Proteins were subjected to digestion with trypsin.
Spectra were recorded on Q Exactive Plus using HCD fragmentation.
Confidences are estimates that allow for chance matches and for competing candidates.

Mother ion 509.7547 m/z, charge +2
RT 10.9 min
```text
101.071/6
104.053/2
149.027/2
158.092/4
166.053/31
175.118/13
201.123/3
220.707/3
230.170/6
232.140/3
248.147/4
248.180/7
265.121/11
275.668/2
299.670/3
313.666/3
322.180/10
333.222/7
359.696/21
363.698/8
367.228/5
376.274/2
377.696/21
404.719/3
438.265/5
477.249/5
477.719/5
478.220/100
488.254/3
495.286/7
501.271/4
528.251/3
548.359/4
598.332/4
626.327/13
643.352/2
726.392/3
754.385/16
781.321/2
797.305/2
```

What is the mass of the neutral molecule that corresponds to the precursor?
1017.495 Da, the result of (m/z minus 1.00728) times 2.

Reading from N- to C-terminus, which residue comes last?
Methionine [M].

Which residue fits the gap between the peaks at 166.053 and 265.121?
The step is 99.068; valine (V) has residue mass 99.068 and matches it.

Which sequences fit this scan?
{"[TMT6plex]-HAGMQVM[Oxidation]": "very high"}

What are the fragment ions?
{"immonium Q": 101.071, "immonium M": 104.053, "y1": 166.053, "y2-CH4SO": 201.123, "whole tag": 230.170, "y2": 265.121, "b4(2+)": 313.666, "b1": 367.228, "b5(2+)": 377.696, "b2": 438.265, "b3": 495.286, "a4": 598.332, "b4": 626.327, "a5": 726.392, "b5": 754.385}

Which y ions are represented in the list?
y1 and y2.